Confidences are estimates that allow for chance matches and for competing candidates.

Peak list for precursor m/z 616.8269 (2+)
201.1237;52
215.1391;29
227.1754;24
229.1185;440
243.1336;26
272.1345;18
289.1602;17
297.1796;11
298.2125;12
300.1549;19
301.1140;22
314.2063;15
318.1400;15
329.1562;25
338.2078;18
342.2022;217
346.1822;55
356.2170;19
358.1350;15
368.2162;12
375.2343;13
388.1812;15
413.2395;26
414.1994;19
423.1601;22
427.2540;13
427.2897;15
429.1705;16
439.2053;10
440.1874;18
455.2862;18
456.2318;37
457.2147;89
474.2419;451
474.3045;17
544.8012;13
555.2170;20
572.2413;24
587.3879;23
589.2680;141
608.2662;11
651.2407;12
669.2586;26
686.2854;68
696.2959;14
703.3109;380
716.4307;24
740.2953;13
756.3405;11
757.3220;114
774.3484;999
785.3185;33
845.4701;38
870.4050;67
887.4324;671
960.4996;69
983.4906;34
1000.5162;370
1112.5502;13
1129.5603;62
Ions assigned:
  375.2343 y3
  474.3045 y4
  587.3879 y5
  716.4307 y6
  845.4701 y7
  960.4996 y8
  544.8012 y9^2
  388.1812 b4
Top hit: SGKDEEIVSLR
Confidence: 0.90
Alternative assignments: none close
PTMs: none
Molecular formula: C51H89N15O20
Calculated monoisotopic mass: 1231.6408 Da
Bond coverage: 7 of 10
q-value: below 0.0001
Neutral mass: 1231.639 Da

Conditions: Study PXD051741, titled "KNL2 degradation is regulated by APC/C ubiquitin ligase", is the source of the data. Source organism: Arabidopsis thaliana. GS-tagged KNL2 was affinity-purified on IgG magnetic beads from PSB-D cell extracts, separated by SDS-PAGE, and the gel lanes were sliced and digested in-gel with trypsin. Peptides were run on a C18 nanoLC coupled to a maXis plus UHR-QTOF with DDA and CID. Sample details: extract: IgG bead affinity purification, in-gel tryptic digest. For digestion, trypsin was used. Which instrument? maXis.